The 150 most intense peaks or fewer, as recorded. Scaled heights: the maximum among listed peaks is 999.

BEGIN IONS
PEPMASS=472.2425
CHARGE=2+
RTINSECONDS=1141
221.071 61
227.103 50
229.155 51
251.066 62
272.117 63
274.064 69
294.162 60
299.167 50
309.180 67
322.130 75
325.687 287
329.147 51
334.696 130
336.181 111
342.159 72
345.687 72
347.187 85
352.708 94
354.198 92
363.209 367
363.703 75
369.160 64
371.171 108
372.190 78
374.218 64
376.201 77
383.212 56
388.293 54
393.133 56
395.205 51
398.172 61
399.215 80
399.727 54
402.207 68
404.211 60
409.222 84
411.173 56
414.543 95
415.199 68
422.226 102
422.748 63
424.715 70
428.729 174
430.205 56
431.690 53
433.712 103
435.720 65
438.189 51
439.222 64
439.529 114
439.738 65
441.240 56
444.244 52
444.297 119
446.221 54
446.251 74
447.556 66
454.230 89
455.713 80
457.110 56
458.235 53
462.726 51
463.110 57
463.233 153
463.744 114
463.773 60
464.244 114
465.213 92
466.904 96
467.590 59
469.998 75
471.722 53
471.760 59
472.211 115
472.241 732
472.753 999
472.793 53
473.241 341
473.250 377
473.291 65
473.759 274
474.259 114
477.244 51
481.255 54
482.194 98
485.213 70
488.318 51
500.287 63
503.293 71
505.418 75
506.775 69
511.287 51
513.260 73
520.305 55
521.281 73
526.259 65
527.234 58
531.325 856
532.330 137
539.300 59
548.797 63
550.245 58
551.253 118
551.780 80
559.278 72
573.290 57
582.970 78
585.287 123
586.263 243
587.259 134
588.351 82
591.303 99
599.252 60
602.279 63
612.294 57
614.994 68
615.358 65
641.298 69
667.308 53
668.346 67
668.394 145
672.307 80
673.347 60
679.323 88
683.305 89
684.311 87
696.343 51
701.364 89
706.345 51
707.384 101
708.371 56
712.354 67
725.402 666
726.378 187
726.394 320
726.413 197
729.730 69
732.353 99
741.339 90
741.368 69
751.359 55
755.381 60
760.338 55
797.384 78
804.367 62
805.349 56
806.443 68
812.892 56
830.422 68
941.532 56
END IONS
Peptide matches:
* SMGHSVAVR, 0.99
Mods: none
Precursor error: -0.1 ppm
Measured neutral mass: 942.470 Da
Stretches of unproven order: A7-R9
Fragment annotation:
325.687: y6-H2O++
334.696: y6++
354.198: y7-H2O++
363.209: y7++
395.205: int HSVA
428.729: y8++
444.297: y4+
463.233: precursor-H2O++
472.241: precursor++
531.325: y5+
532.330: y5+ isotope
599.252: b6+
668.394: y6+
707.384: y7-H2O+
708.371: y7-NH3+
725.402: y7+
751.359: b8-H2O+

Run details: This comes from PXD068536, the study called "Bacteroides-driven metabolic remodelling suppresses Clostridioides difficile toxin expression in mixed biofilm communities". The analysed material came from Phocaeicola dorei CL02T00C15. Sample conditions: strain: CL02T00C15; medium: SAB+ broth. The protein sample was treated with trypsin for digestion. Source instrument: timsTOF Pro.